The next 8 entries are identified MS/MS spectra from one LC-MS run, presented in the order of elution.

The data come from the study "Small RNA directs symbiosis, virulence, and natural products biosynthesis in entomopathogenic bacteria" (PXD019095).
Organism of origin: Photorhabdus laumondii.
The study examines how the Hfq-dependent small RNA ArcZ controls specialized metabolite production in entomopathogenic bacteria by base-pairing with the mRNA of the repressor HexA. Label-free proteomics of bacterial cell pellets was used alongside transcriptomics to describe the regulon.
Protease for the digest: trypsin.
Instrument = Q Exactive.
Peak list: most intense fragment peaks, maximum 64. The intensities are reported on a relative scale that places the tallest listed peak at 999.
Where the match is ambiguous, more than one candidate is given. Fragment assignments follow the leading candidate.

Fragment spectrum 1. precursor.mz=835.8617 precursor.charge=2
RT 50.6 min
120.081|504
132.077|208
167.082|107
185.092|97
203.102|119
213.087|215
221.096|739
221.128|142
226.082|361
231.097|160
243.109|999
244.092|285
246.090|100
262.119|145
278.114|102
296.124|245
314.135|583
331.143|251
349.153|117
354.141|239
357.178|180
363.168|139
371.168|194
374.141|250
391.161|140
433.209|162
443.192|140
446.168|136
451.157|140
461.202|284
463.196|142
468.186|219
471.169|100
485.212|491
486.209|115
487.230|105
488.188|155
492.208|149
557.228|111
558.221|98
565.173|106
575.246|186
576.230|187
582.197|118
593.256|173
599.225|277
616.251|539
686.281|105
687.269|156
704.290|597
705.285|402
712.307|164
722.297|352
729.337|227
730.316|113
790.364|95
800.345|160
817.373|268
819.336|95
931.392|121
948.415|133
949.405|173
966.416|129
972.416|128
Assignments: y2 (221.10), y3 (349.15), y4 (463.20), y6 (705.29), y8 (949.41), b2 (231.10), b5 (593.26), b6 (722.30), b8 (966.42), y3-H2O (331.14), y4-NH3 (446.17), b2-H2O (213.09), b3-H2O (314.14), b4-H2O (461.20), b5-H2O (575.25), b5-NH3 (576.23), b6-H2O (704.29), b7-H2O (817.37), b8-H2O (948.42), a2 (203.10), internal NE-H2O (226.08), internal NQ (243.11), internal NE (244.09), internal MN (246.09), internal FN (262.12), internal NEL (357.18), internal TFN (363.17), internal QNQ (371.17), internal FNE (391.16), internal NQNQ (485.21), internal LMNQ (487.23), internal MNQN (488.19), internal TFNE (492.21), F immonium (120.08), internal NQNQ M+1 (486.21)
Call: ETTFNELMNQNQMA
Confidence in the match: almost certain, 99%
Alternatives: none
PTMs: none; Monoisotopic mass: 1669.7076 Da; Mass error: +0.7 ppm; Matched intensity: 66%; Bond coverage: 7 of 13; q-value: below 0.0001

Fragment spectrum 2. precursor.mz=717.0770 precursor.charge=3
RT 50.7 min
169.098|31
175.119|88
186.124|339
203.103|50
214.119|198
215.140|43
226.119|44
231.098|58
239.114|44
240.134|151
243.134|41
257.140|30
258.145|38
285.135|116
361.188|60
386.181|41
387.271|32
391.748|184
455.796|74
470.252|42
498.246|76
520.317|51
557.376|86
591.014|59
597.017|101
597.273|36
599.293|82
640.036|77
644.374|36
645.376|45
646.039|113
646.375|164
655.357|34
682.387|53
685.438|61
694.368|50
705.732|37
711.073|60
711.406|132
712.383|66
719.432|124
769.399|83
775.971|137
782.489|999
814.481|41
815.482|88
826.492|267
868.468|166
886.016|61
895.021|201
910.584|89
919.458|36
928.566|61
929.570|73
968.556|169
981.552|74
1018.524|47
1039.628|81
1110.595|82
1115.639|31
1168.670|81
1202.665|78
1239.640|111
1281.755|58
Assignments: y1 (175.12), y3 (387.27), y5 (557.38), y6 (685.44), y7 (782.49), y7++ (391.75), y8 (910.58), y8++ (455.80), y9 (1039.63), y9++ (520.32), y10 (1168.67), y11 (1281.76), y13++ (719.43), y14++ (775.97), y15++ (826.49), y16++ (895.02), y16+++ (597.02), y17++ (968.56), y17+++ (646.04), b2 (214.12), b3 (361.19), b4 (498.25), b5 (599.29), b6 (712.38), b7 (769.40), b8 (868.47), b9 (981.55), b10 (1110.60), b11 (1239.64), y16-H2O++ (886.02), b6-H2O (694.37), a2 (186.12), a4 (470.25), precursor-H2O+++ (711.07), precursor-NH3+++ (711.41), internal TL (215.14), internal PQ (226.12), internal HT (239.11), internal EK-H2O (240.13), internal LE (243.13), internal FH-CO (257.14), internal EK (258.15), internal FH (285.14), internal FHT (386.18), y17+++ M+1 (646.38)
Call: NVFHTLGVLEEKPQGIIVR
Confidence in the match: almost certain, 99%
Alternatives: none
PTMs: none; Monoisotopic mass: 2148.2055 Da; Mass error: +1.7 ppm; Matched intensity: 85%; Bond coverage: 15 of 18; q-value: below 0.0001

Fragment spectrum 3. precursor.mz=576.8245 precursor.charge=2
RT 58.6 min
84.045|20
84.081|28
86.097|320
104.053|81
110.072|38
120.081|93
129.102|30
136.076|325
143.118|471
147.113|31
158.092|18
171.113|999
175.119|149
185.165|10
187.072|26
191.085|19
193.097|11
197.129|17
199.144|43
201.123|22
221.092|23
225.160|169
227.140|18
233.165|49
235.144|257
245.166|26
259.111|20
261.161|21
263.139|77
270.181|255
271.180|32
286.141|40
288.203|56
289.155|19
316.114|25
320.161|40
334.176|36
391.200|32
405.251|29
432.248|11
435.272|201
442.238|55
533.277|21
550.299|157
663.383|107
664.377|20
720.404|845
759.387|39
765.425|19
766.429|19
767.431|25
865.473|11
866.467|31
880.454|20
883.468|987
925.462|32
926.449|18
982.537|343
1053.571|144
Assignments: y1 (175.12), y2 (288.20), y3 (435.27), y4 (550.30), y5 (663.38), y6 (720.40), y7 (883.47), y7++ (442.24), y8 (982.54), y9 (1053.57), b2 (171.11), b3 (270.18), y1-NH3 (158.09), y2-NH3 (271.18), y4-NH3 (533.28), a2 (143.12), internal YG-CO (193.10), internal YG (221.09), internal FL-CO (233.17), internal VY-CO (235.14), internal FL (261.16), internal VY (263.14), internal GID (286.14), internal VYG (320.16), internal AVY (334.18), internal AVYG (391.20), L/I immonium (86.10), F immonium (120.08), Y immonium (136.08), y5 M+1 (664.38)
Call: VAVYGIDFLR
Confidence in the match: almost certain, 99%
Alternatives: none
PTMs: none; Monoisotopic mass: 1151.6339 Da; Mass error: +0.5 ppm; Matched intensity: 87%; Bond coverage: 9 of 9; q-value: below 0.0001

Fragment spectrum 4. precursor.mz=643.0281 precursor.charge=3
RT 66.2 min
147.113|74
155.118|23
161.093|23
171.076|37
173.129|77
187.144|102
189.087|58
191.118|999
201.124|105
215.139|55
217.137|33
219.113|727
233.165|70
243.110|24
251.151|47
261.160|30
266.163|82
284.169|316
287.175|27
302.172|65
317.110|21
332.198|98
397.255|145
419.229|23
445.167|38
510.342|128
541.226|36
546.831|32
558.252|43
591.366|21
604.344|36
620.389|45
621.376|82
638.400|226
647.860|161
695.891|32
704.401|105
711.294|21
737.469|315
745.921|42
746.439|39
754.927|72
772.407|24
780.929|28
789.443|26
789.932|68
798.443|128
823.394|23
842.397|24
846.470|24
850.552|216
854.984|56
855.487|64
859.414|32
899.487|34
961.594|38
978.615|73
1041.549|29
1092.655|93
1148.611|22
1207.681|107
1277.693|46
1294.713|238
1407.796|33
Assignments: y1 (147.11), y2 (284.17), y3 (397.26), y4 (510.34), y5 (638.40), y6 (737.47), y7 (850.55), y8 (978.62), y9 (1092.66), y9++ (546.83), y10 (1207.68), y10++ (604.34), y11 (1294.71), y11++ (647.86), y12 (1407.80), y12++ (704.40), y13++ (754.93), y14++ (798.44), y15++ (854.98), b2 (219.11), b3 (332.20), b4 (419.23), y2-H2O (266.16), y5-NH3 (621.38), y11-NH3 (1277.69), y12-NH3++ (695.89), y13-H2O++ (745.92), y14-H2O++ (789.44), y14-NH3++ (789.93), y15-NH3++ (846.47), a2 (191.12), internal ST-CO (161.09), internal ST-H2O (171.08), internal LS-CO (173.13), internal TL-CO (187.14), internal ST (189.09), internal LS (201.12), internal TL (215.14), internal FL-CO (233.17), internal NQ (243.11), internal LH (251.15), internal FL (261.16), internal LST (302.17), internal SDN (317.11), internal SDNQ (445.17), y15++ M+1 (855.49)
Call: AFLSTLSDNQLVQLLHK
Confidence in the match: almost certain, 99%
Alternatives: none
PTMs: none; Monoisotopic mass: 1926.0575 Da; Mass error: +2.6 ppm; Matched intensity: 91%; Bond coverage: 15 of 16; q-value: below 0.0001

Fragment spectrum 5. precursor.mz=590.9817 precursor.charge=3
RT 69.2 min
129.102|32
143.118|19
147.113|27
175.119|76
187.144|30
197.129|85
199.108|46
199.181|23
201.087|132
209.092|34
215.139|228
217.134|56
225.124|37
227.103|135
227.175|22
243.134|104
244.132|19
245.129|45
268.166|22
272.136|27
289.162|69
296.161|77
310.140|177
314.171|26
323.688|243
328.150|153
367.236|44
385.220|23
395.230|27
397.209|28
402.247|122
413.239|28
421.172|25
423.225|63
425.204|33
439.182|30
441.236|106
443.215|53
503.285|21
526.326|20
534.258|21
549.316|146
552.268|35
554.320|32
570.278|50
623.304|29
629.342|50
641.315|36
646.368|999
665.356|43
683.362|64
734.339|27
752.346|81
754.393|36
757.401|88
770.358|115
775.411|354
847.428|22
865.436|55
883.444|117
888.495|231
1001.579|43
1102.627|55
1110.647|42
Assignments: y1 (175.12), y2 (289.16), y3 (402.25), y4 (549.32), y5 (646.37), y5++ (323.69), y6 (775.41), y7 (888.50), y8 (1001.58), y9 (1102.63), b2 (243.13), b3 (314.17), b4 (443.22), b7 (770.36), b8 (883.44), y2-NH3 (272.14), y3-NH3 (385.22), y5-NH3 (629.34), y6-H2O (757.40), b2-H2O (225.12), b3-H2O (296.16), b4-H2O (425.20), b7-H2O (752.35), b8-H2O (865.44), a2 (215.14), internal EP-CO (199.11), internal LI-CO (199.18), internal AE (201.09), internal EP-H2O (209.09), internal PF-CO (217.13), internal EP (227.10), internal LI (227.18), internal PF (245.13), internal PET-H2O (310.14), internal PET (328.15), internal PETL (441.24), internal PETLI (554.32), internal PETLIE (683.36)
Call: EIAEPETLIEPFLNR
Confidence in the match: almost certain, 99%
Alternatives: none
PTMs: none; Monoisotopic mass: 1769.9200 Da; Mass error: +1.9 ppm; Matched intensity: 84%; Bond coverage: 12 of 14; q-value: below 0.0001

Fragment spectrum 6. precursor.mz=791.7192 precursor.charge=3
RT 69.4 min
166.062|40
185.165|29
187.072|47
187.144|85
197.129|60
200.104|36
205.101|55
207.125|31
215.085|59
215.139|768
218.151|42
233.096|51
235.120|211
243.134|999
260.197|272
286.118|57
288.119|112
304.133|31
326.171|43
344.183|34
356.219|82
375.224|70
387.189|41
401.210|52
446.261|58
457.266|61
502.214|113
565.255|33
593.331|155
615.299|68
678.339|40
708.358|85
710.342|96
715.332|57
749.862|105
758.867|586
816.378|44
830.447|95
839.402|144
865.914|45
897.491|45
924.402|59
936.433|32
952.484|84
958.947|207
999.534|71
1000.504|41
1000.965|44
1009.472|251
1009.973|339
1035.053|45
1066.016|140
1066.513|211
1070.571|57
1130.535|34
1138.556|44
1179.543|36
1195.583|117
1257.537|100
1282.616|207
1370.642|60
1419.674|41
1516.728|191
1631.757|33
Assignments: y2 (260.20), y3 (375.22), y4 (446.26), y5 (593.33), y6 (708.36), y7 (839.40), y8 (952.48), y9 (1138.56), y10 (1195.58), y11 (1282.62), y12 (1419.67), y12++ (710.34), y13 (1516.73), y13++ (758.87), y14 (1631.76), y14++ (816.38), y15++ (865.91), y17++ (958.95), y18++ (1009.47), y19++ (1066.02), y20++ (1130.54), b2 (243.13), b3 (356.22), b4 (457.27), y13-H2O++ (749.86), y18-NH3++ (1000.97), a2 (215.14), internal GE (187.07), internal PH-CO (207.13), internal PH (235.12), internal TGE (288.12), internal EIT-H2O (326.17), internal EIT (344.18), internal TGEV (387.19), internal EITG (401.21), internal PHSGW (565.26), internal PHSGWI (678.34), y18++ M+1 (1009.97), y19++ M+1 (1066.51)
Call: LEITGEVDPHSGWIMDFADLK
Confidence in the match: almost certain, 99%
Alternatives: none
PTMs: none; Monoisotopic mass: 2372.1358 Da; Mass error: -0.0 ppm; Matched intensity: 81%; Bond coverage: 18 of 20; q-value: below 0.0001

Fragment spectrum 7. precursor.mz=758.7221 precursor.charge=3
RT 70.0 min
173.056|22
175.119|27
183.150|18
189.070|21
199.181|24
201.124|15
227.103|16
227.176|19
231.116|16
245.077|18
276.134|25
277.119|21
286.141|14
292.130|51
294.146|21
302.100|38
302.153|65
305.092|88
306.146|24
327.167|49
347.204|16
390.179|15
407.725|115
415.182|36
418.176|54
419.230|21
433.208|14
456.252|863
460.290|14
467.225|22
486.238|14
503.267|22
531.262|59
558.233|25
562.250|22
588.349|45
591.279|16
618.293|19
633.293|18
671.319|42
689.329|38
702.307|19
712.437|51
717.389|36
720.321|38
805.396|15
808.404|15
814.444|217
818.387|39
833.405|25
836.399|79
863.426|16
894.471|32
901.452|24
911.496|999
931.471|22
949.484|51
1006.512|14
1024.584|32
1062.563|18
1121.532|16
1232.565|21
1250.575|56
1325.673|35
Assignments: y1 (175.12), y3 (347.20), y4 (460.29), y5 (588.35), y6 (717.39), y7 (814.44), y7++ (407.73), y8 (911.50), y8++ (456.25), y9 (1024.58), y12 (1325.67), b3 (305.09), b4 (418.18), b5 (531.26), b6 (618.29), b7 (689.33), b8 (836.40), b9 (949.48), b10 (1006.51), b11 (1121.53), b12 (1250.58), y8-NH3 (894.47), b7-H2O (671.32), b8-H2O (818.39), b9-H2O (931.47), b12-H2O (1232.57), a4 (390.18), a5 (503.27), a8 (808.40), internal GD (173.06), internal IL-CO (199.18), internal LS (201.12), internal PE (227.10), internal IL (227.18), internal DE (245.08), internal IGD (286.14), internal GDE (302.10), internal SAF (306.15), internal IGDE (415.18), internal LSAF (419.23), internal FIGD (433.21)
Call: SGC(+57.02)ILSAFIGDEIPPEQLATR
Confidence in the match: almost certain, 99%
Alternatives: none
PTMs: carbamidomethylation on C3; Monoisotopic mass: 2273.1362 Da; Mass error: +3.6 ppm; Matched intensity: 85%; Bond coverage: 17 of 20; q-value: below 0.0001

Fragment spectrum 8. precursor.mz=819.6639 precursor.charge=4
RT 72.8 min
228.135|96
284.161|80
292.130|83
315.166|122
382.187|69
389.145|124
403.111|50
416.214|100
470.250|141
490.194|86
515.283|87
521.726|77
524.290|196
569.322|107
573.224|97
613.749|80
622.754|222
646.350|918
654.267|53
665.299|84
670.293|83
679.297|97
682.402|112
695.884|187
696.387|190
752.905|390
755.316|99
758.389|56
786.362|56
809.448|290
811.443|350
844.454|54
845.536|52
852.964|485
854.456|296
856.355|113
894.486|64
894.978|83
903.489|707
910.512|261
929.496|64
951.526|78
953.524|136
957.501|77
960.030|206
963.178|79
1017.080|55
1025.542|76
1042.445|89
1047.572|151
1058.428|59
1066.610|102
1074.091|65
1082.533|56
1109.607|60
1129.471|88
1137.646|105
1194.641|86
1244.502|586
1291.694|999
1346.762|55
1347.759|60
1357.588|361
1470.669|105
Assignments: y4 (470.25), y5 (569.32), y6 (682.40), y7 (811.44), y8 (910.51), y9 (1047.57), y9++ (524.29), y10 (1194.64), y11 (1291.69), y11++ (646.35), y12++ (695.88), y13++ (752.91), y14++ (809.45), y15++ (852.96), y16++ (903.49), y17++ (960.03), y19++ (1074.09), y20++ (1109.61), y26+++ (963.18), b3 (389.15), b4 (490.19), b10 (1129.47), b11 (1244.50), b11++ (622.75), b12 (1357.59), b12++ (679.30), b13 (1470.67), b14++ (786.36), y9-H2O++ (515.28), y15-NH3++ (844.45), y16-H2O++ (894.49), y16-NH3++ (894.98), y17-NH3++ (951.53), b11-H2O++ (613.75), b12-H2O++ (670.29), internal LN (228.14), internal SLN (315.17), internal PFH (382.19), internal TSLN (416.21), y12++ M+1 (696.39)
Call: SDWTTMQHAADILTSLNVPFHVEIVSAHR
Confidence in the match: almost certain, 99%
Alternatives: none
PTMs: none; Monoisotopic mass: 3274.6193 Da; Mass error: +2.2 ppm; Matched intensity: 81%; Bond coverage: 19 of 28; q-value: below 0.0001